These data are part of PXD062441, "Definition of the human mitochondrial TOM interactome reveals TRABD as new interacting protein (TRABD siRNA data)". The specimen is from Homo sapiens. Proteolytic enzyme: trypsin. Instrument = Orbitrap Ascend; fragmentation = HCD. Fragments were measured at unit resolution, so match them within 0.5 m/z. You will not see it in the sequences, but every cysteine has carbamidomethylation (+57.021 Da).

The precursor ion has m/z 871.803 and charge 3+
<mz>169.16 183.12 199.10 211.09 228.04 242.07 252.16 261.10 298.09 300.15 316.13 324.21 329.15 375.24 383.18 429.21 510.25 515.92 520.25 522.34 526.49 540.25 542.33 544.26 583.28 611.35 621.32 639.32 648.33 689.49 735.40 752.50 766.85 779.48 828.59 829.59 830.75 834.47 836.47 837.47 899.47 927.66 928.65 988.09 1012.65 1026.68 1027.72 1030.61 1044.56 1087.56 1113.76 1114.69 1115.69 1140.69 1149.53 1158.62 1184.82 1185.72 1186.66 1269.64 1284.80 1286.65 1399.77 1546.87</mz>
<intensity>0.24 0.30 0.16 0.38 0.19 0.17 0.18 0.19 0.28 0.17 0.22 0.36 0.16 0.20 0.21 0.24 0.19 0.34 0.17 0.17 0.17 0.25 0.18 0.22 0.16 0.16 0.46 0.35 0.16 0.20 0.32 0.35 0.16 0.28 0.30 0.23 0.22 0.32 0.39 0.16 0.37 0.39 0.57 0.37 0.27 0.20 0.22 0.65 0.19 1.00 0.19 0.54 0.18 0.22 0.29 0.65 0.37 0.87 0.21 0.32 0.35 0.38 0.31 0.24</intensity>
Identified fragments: [(252.16, "y2 +PK[Label:13C(6)15N(2)]"), (383.18, "y3 +M"), (520.25, "y4 +H"), (261.10, "y4(2+)"), (621.32, "y5 +T"), (735.40, "y6 +N"), (834.47, "y7 +V"), (1030.61, "y9 +PV"), (515.92, "y9(2+)"), (1087.56, "y10 +G"), (544.26, "y10(2+)"), (1158.62, "y11 +A"), (1286.65, "y12 +Q"), (1399.77, "y13 +L"), (1546.87, "y14 +F"), (988.09, "y17(2+) +WEL"), (1044.56, "y18(2+) +L"), (1149.53, "y20(2+) +PL"), (766.85, "y20(3+)"), (316.13, "b3 +VSE"), (639.32, "b6 +PLL"), (169.16, "b2-H2O"), (298.09, "b3-H2O"), (611.35, "a6"), (1140.69, "y20-H2O(2+) or y11-H2O")]
Top candidate: VSEPLLWELFLQAGPVVNTHMPK[Label:13C(6)15N(2)] [99%]
Elemental formula: C116[13C]6H189N27[15N]2O32S; Backbone bonds with an ion: 15 of 22; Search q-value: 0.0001; From protein: Splicing factor 3B subunit 4 (SF3B4, Q15427); Protein's organism: Homo sapiens